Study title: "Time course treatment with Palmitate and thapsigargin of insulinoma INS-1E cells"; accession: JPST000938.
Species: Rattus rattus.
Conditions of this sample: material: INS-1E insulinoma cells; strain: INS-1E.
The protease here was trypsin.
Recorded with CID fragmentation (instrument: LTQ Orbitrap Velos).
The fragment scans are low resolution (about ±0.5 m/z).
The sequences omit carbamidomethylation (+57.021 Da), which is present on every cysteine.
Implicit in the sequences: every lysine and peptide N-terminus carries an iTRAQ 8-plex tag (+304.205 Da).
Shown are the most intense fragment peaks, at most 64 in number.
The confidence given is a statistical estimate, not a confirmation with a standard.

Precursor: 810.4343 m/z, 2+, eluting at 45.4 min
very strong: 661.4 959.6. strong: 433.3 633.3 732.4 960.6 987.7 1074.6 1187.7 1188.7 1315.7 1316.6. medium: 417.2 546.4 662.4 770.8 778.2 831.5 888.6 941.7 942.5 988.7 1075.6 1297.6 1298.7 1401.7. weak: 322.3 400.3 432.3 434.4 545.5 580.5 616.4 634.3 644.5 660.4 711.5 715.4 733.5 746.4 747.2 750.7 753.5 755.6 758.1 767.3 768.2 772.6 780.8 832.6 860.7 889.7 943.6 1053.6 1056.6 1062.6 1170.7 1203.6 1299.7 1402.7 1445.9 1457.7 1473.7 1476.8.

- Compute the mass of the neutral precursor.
  The expression (m/z − 1.00728) × 2 evaluates to 1618.854 Da.

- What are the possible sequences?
  QLDQVVSENQR (confidence 99%)

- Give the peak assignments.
  y3 +NQR 417.2, y5 +SE 633.3, y6 +V 732.4, y7 +V 831.5, y8 +Q 959.6, y9 +D 1074.6, y10 +L 1187.7, b1 +Q 433.3, b3 +LD 661.4, b5 +QV 888.6, b6 +V 987.7, b8 +SE 1203.6, b10 +NQ 1445.9, y3-NH3 400.3, y5-NH3 616.4, y6-NH3 715.4, y8-NH3 942.5, y10-NH3 1170.7, b3-NH3 644.5, b4-NH3 772.6, a5 860.7, b2 or y4 546.4, b7-H2O or y9-H2O 1056.6, b1 M+1 434.4, y5 M+1 634.3, b3 M+1 662.4, y6 M+1 733.5, y7 M+1 832.6, b5 M+1 889.7, y8-NH3 M+1 943.6, y8 M+1 960.6, b6 M+1 988.7, y9 M+1 1075.6, y10 M+1 1188.7